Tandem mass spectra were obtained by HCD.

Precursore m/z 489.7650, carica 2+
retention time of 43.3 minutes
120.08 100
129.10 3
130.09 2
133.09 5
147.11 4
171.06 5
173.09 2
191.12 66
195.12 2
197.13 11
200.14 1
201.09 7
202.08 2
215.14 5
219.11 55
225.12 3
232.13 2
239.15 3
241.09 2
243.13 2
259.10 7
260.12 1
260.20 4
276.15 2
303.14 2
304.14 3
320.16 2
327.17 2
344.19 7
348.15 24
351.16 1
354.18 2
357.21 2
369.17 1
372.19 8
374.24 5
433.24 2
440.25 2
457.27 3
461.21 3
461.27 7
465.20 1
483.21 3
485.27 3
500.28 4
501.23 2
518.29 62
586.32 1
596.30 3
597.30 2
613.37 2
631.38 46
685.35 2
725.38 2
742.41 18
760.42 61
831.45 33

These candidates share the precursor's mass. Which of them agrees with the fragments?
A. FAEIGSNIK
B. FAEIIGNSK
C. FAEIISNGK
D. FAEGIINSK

Selected: A, FAEIGSNIK.

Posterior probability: 0.99
Fragment matches:
- 120.08: Imm-F
- 129.10: y1-18
- 130.09: y1-17
- 147.11: y1
- 173.09: AE-28 internal
- 191.12: a2
- 201.09: AE internal
- 202.08: SN internal
- 215.14: EI-28 internal
- 219.11: b2
- 225.12: EI-18 internal
- 241.09: GSN-18 internal
- 243.13: EI internal
- 259.10: GSN internal
- 260.20: y2
- 320.16: a3
- 348.15: b3
- 357.21: y3-17
- 372.19: IGSN internal
- 374.24: y3
- 461.27: y4
- 500.28: y5-18
- 518.29: y5
- 613.37: y6-18
- 631.38: y6
- 742.41: y7-18
- 760.42: y7
- 831.45: y8